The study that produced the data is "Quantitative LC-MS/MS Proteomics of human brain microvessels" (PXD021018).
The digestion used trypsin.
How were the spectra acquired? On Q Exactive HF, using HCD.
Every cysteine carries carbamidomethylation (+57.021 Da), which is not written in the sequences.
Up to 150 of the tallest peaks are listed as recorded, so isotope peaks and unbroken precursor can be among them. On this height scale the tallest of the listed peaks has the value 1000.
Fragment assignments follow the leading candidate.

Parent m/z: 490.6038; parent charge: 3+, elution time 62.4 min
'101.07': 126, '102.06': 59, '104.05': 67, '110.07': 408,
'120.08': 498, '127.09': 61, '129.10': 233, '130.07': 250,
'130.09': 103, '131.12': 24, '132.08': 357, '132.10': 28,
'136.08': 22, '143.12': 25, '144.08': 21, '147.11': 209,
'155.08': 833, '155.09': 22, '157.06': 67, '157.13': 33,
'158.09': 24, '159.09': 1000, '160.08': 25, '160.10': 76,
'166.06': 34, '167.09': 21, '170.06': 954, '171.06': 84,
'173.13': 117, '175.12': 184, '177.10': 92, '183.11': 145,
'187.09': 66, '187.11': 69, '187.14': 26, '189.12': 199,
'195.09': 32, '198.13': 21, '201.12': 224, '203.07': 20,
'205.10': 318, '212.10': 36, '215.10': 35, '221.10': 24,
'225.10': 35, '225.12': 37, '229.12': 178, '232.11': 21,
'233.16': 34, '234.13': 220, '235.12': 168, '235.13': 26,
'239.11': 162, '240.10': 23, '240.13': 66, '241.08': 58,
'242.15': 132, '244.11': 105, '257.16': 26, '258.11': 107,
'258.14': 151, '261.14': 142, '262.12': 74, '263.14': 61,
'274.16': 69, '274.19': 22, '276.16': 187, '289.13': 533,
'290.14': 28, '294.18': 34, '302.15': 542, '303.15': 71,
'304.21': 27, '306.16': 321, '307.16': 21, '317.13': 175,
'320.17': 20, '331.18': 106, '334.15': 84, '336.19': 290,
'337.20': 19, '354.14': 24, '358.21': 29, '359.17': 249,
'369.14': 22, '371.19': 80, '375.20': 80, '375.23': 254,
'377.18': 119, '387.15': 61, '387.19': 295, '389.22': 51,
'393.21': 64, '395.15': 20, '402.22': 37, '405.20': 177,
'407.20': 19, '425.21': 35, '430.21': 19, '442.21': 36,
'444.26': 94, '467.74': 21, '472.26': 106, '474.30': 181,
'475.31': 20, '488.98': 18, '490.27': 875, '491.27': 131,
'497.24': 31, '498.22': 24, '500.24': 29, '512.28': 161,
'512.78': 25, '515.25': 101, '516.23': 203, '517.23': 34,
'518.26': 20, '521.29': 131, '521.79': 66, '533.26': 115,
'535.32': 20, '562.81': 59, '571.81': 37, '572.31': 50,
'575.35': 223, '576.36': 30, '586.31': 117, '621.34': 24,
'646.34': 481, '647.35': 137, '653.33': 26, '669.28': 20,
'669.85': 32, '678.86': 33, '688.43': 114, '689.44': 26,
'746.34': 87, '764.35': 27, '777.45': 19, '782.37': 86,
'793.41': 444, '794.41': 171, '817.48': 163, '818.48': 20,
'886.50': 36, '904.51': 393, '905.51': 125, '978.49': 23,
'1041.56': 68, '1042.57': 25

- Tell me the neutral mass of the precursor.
  1468.790 Da, found by subtracting 1.00728 from the m/z and multiplying the difference by 3.

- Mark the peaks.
  102.06 = imm. E, 110.07 = imm. H, 158.09 = y1-NH3, 175.12 = y1, 201.12 = a2, 229.12 = b2, 257.16 = y2-NH3, 274.19 = y2, 358.21 = y3-NH3, 375.23 = y3, 474.30 = y4, 475.31 = y4 iso1, 512.28 = y9-H2O++, 512.78 = y9-H2O++ iso1, 521.29 = y9++, 521.79 = y9++ iso1, 562.81 = y10-H2O++, 571.81 = y10++, 572.31 = y10++ iso1, 575.35 = y5, 576.36 = y5 iso1, 621.34 = y11++, 653.33 = b6, 669.85 = y12-H2O++, 678.86 = y12++, 688.43 = y6, 689.44 = y6 iso1, 764.35 = b7-H2O, 782.37 = b7, 817.48 = y7, 818.48 = y7 iso1, 886.50 = y8-H2O, 904.51 = y8, 905.51 = y8 iso1, 978.49 = b9-H2O, 1041.56 = y9, 1042.57 = y9 iso1

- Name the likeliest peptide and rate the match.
  LDVTHSELTVTVR, very high

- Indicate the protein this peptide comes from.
  Laminin subunit alpha-5 (LAMA5, O15230), residues 1352 to 1364.

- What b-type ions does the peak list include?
  b2, b6 and b7.

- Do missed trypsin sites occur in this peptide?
  None present.

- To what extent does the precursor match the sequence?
  Expected m/z 490.6035; deviation +0.7 ppm.